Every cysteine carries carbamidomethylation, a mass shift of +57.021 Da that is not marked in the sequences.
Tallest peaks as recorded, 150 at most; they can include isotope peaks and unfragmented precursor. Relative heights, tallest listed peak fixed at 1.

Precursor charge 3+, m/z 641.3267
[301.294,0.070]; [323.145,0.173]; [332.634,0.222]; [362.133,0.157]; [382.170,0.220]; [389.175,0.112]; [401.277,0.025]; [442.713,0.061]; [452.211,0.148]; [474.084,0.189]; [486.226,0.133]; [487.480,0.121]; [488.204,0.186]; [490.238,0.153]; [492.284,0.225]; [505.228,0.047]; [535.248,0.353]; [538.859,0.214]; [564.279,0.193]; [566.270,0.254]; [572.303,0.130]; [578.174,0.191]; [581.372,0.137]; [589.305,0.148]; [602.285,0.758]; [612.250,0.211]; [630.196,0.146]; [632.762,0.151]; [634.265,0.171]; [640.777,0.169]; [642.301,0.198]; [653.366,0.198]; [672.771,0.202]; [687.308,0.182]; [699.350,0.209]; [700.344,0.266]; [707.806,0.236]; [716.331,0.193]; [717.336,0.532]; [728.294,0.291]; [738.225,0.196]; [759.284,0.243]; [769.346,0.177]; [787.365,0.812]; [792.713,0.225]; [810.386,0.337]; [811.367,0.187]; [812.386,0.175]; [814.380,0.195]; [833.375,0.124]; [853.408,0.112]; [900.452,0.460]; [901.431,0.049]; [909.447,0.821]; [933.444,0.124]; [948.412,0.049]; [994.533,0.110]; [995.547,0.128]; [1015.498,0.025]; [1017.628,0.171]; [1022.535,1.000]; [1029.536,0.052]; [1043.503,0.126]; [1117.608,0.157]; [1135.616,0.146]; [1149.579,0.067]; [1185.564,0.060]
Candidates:
  KGSDFFQVLLANPEGSGR	0.90
Formula: C85H132N24O27
Calculated monoisotopic mass: 1920.9694 Da
Matched intensity: 39%
Cleavages seen: 8 of 17
From protein: Transmembrane and coiled-coil domain-containing protein 2 (Tmco2, P0C1V4)
Position in protein: 97-114
Species: Mus musculus
Residues the ladder does not order: K1-F5, F6-Q7, E14-R18
Peak annotations: 505.228 y5, 602.285 y6, 716.331 y7, 787.365 y8, 900.452 y9, 535.248 b5, 810.386 b7, 909.447 b8, 1022.535 b9, 1135.616 b10, 488.204 y5-NH3, 769.346 y8-H2O, 1117.608 b10-H2O, 994.533 a9

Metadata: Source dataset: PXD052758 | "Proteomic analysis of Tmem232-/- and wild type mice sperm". Origin (species): Mus musculus. Sample details: material: sperm from caudal epididymis; time: 8 weeks old; multiplexed genotypes: Tmem232 knockout and wild type. The sample was digested using trypsin. Spectra from timsTOF Pro. Charge deconvolution was applied to those fragments whose charge was readable.